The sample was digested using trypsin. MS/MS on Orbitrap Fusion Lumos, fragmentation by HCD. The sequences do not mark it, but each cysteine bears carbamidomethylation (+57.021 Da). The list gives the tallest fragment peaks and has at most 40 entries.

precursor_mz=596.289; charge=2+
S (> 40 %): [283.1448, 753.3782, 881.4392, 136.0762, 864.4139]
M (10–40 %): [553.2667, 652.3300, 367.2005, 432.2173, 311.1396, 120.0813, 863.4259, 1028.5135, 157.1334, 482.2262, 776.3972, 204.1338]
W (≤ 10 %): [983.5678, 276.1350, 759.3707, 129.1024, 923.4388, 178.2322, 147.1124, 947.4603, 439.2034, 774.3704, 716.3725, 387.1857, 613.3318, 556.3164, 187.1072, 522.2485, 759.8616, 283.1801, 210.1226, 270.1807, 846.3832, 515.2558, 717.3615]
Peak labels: 147.1124 [y1]; 204.1338 [y2]; 367.2005 [y3]; 482.2262 [y4]; 553.2667 [y5]; 652.3300 [y6]; 753.3782 [y7]; 881.4392 [y8]; 1028.5135 [y9]; 311.1396 [b2]; 439.2034 [b3]; 129.1024 [y1-H2O]; 187.1072 [y2-NH3]; 863.4259 [y8-H2O]; 864.4139 [y8-NH3]; 432.2173 [y8-H2O 2+]; 283.1448 [a2]; 276.1350 [internal-FQ]; 387.1857 [internal-TVAD]; 120.0813 [F immonium]; 136.0762 [Y immonium]
Match: YFQTVADYGK
Probability correct: 99%
Modifications: none
Elemental formula: C56H78N12O17
Theoretical neutral mass: 1190.5608 Da
Share of listed intensity explained: 81%
Bond coverage: 9 of 9
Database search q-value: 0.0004
Specificity: one end was not made by the enzyme
Order not shown by the fragments: none